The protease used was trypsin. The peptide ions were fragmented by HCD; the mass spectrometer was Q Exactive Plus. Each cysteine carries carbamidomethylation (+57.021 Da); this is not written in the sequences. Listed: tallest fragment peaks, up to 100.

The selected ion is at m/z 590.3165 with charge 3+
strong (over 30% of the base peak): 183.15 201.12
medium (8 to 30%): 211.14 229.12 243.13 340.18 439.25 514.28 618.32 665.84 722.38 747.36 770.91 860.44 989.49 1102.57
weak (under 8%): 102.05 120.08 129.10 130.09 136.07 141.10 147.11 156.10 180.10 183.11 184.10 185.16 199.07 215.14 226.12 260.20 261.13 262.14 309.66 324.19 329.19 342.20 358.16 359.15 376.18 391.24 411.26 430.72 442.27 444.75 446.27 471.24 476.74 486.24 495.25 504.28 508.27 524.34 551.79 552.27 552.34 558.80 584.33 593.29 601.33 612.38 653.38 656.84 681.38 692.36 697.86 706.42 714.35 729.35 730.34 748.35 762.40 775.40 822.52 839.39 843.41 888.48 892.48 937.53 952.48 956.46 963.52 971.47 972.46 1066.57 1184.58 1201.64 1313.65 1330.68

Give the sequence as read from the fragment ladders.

Precursor (3+) at m/z 590.3165: neutral mass 1767.928 Da.

The y-ion series, read from the C-terminus, with a start of 19.018 (water plus a proton):
y1 147.11: +128.09 = K
y2 262.14: +115.03 = D
y3 376.18: +114.04 = N
y4 504.28: +128.10 = K
y5 618.32: +114.04 = N
y6 747.36: +129.04 = E
y7 860.44: +113.08 = L/I
y8 989.49: +129.05 = E
y9 1102.57: +113.08 = L/I
y10 1201.64: +99.07 = V
y11 1330.68: +129.04 = E
Mass difference, last y ion to MH+: 438.25 = a gap (residues unknown)

We read the b series from the N-terminus, starting from a proton (1.007):
b2 229.12: +228.11 = a mass that would fit D + L/I, or E + V, or M + P
b4 439.25: +210.13 = a mass that would fit L/I + P

Result: {228.11}{210.13}EVLELENKNDK, incomplete where a mass is shown. L = Leu or Ile.

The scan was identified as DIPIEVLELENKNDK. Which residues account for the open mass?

228.11: DI, 228.111 by calculation
210.13: PI, 210.137 by calculation
Its calculated mass is 1767.925 Da, and the precursor gives 1767.928.

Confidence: firm
Fragment ions: 201.12: a2, 183.15: int. IP-CO, 514.28: y13(3+), 770.91: y13(2+), 229.12: b2, 665.84: y11(2+), 340.18: int. PIE, 211.14: int. IP, 439.25: b4, 722.38: y12(2+), 1102.57: y9, 860.44: y7, 989.49: y8, 243.13: int. IE, 747.36: y6, 618.32: y5, 342.20: int. IEV, 601.33: y10(2+), 1330.68: y11, 147.11: y1, 681.38: int. PIEVLE, 551.79: y9(2+), 656.84: y11-H2O(2+), 1201.64: y10, 129.10: y1-H2O, 102.05: E immonium, 430.72: y7(2+), 215.14: int. IE-CO, 376.18: y3, 130.09: y1-NH3, 552.34: int. PIEVL, 411.26: a4, 504.28: y4, 309.66: y5(2+), 730.34: y6-NH3, 471.24: int. EVLE, 762.40: y13-NH3(2+), 262.14: y2, 972.46: y8-NH3, 729.35: y6-H2O, 971.47: y8-H2O, 495.25: y8(2+), 486.24: y8-H2O(2+), 359.15: y3-NH3, 1313.65: y11-NH3, 324.19: int. IEV-H2O